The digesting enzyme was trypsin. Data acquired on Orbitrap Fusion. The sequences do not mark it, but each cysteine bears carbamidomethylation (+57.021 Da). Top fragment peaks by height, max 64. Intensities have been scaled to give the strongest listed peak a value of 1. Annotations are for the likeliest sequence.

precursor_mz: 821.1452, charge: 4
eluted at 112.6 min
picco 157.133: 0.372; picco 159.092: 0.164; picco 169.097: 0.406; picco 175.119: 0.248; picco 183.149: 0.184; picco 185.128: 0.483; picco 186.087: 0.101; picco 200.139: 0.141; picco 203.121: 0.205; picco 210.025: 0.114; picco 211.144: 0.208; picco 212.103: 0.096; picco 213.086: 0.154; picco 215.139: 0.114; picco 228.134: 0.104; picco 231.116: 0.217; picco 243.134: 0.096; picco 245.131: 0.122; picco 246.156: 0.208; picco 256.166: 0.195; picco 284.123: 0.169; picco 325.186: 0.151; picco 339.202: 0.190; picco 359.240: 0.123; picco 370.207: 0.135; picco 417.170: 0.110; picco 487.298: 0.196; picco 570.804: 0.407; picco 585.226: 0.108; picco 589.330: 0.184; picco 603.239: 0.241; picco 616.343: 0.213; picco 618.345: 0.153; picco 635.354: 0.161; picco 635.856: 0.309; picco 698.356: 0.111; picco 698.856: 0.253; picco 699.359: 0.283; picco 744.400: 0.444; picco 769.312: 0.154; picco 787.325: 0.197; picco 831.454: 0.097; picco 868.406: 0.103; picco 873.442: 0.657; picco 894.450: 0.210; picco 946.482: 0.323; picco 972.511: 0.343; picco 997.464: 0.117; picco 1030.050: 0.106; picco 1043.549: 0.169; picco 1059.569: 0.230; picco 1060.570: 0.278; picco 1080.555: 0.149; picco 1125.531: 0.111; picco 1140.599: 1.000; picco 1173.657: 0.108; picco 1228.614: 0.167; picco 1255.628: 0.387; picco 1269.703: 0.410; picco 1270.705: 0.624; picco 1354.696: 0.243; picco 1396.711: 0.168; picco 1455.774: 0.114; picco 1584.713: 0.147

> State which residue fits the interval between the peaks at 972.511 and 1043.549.
It works out to 71.038, which fits alanine (A) (residue mass 71.037).

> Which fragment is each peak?
y1 at 175.119; y2 at 246.156; y3 at 359.240; y4 at 487.298; y5 at 616.343; y6 at 744.400; y7 at 873.442; y8 at 972.511; y9 at 1043.549; y10 at 1140.599; y10++ at 570.804; y11 at 1255.628; y12 at 1354.696; b5 at 603.239; b7 at 787.325; b9 at 997.464; b10 at 1125.531; b5-H2O at 585.226; b7-H2O at 769.312; internal PA at 169.097; internal PL-CO at 183.149; internal MV-CO at 203.121; internal PL at 211.144; internal DP at 213.086; internal GGI at 228.134; internal MV at 231.116; internal IM at 245.131; internal GEP at 284.123; internal PLQ at 339.202; immonium W at 159.092

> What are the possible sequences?
WTEGEPSPLQTEDGGIMVVDPAVEQEQIAR - almost certain
Likely interfering peptide: AIANPLLDEISLNGAK, charge 2, m/z 819.96; its peaks: b2 at 185.128; b3 at 256.166; b4 at 370.207; y6 at 589.330; y8 at 831.454; y9 at 946.482; y10 at 1059.569; y12 at 1269.703